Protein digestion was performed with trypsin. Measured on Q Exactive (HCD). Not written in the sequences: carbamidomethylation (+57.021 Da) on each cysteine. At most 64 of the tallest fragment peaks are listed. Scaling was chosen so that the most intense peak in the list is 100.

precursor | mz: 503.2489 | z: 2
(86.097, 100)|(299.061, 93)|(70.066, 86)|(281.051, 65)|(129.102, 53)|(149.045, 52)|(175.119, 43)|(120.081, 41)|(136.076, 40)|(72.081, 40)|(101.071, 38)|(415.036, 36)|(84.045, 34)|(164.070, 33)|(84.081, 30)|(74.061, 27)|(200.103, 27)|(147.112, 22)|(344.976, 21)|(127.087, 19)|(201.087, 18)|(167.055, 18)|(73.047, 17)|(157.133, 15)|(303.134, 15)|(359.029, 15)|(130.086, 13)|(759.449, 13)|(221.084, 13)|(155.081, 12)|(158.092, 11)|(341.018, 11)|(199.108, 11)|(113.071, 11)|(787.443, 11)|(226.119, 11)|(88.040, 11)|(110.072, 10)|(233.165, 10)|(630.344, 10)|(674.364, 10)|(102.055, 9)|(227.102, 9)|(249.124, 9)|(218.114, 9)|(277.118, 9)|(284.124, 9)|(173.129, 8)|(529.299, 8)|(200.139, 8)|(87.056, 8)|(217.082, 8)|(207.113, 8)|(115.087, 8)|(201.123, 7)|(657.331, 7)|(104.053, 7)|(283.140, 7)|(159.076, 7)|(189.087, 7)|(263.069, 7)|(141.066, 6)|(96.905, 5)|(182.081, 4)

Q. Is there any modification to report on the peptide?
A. Yes, the following: oxidation on M1.

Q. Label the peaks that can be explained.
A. 147.112 y1; 529.299 y5; 630.344 y6; 263.069 b2; 129.102 y1-H2O; 130.086 y1-NH3; 284.124 internal PDA; 70.066 imm(P); 72.081 imm(V); 74.061 imm(T); 84.081 imm(K-NH3); 86.097 imm(L/I); 88.040 imm(D); 104.053 imm(M)

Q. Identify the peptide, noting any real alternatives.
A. M(+15.99)DITPDAVK [near certain]

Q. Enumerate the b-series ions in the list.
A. b2.

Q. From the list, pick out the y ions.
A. y1, y5 and y6.

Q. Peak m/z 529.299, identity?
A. You are looking at y5 at m/z 529.299, which corresponds to the last 5 residues (PDAVK), charge 1+.